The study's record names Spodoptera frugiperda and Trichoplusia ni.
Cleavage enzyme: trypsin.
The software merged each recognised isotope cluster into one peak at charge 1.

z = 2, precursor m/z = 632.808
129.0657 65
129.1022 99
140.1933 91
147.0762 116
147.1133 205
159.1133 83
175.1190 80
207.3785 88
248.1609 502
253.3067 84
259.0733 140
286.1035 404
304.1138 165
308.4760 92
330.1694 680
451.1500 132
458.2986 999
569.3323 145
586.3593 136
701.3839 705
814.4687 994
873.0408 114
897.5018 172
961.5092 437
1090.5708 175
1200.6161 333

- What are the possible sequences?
  SSEM(+15.99)LDQPLTK
Assignment confidence: 0.99

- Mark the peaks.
  m/z 147.11: y1
m/z 248.16: y2
m/z 458.30: y4
m/z 586.36: y5
m/z 701.38: y6
m/z 814.47: y7
m/z 961.51: y8
m/z 304.11: b3
m/z 451.15: b4
m/z 129.10: y1-H2O
m/z 569.33: y5-NH3
m/z 897.50: y8-CH4SO
m/z 286.10: b3-H2O
m/z 147.08: a2

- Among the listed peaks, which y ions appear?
  y1, y2, y4, y5, y6, y7 and y8.

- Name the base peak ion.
  At m/z 458.2986 the ion is y4, which denotes the last 4 residues (PLTK), charge 1+.

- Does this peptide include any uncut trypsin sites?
  No.